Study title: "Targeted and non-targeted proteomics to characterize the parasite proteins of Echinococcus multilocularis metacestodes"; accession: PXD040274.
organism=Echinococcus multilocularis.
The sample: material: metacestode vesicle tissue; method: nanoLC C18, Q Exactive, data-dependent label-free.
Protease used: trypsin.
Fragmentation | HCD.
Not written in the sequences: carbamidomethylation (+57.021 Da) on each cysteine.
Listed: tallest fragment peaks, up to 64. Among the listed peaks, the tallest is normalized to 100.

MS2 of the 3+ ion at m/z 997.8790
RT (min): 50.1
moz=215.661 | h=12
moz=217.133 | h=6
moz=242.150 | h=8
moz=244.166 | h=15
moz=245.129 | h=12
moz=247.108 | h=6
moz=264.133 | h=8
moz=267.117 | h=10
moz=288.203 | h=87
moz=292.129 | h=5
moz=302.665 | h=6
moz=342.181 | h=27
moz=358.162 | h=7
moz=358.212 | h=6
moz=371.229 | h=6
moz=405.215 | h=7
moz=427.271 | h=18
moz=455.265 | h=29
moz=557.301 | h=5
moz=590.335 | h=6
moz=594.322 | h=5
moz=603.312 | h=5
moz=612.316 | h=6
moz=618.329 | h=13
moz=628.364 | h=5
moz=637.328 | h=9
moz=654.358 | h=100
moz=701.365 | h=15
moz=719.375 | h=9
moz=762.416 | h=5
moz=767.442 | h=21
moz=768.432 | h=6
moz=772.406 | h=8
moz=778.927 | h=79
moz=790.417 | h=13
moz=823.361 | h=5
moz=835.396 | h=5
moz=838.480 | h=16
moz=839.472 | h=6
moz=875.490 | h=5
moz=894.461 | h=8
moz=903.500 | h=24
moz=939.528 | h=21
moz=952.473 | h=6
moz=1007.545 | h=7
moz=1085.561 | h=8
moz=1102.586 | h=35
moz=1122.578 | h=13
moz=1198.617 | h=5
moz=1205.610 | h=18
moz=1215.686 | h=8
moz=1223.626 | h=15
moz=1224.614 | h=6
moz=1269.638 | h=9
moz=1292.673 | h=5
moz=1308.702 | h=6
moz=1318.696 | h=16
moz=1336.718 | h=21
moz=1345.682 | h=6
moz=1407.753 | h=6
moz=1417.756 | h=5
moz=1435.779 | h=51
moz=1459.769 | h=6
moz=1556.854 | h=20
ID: SLVAIGTHDLDTLVPPFIYTALPPGDIR, high, 99%
Error: +1.2 ppm | Intensity explained: 73% | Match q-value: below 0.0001 | From protein: Phenylalanine--tRNA ligase beta subunit (EmuJ_000491900, A0A068Y3E8) | Taxon: Echinococcus multilocularis | Order taken from the database: S1-A4, I5-D9, P15-F17, P24-D26, I27-R28
Assignments: {"217.133": "internal PF-CO", "242.150": "internal AIG", "245.129": "internal PF", "288.203": "y2", "342.181": "internal PPF", "358.212": "internal PFI", "371.229": "b4", "455.265": "internal PPFI", "557.301": "y5", "603.312": "b12-H2O 2+", "612.316": "b12 2+", "618.329": "internal PPFIY", "637.328": "y6-NH3", "654.358": "y6", "719.375": "internal PPFIYT", "767.442": "y7", "778.927": "y14 2+", "838.480": "y8", "894.461": "b9", "939.528": "y9", "1007.545": "b10", "1085.561": "y10-NH3", "1102.586": "y10", "1122.578": "b11", "1205.610": "b12-H2O", "1215.686": "y11", "1223.626": "b12", "1318.696": "b13-H2O", "1336.718": "b13", "1417.756": "b14-H2O", "1435.779": "b14", "1556.854": "y14"}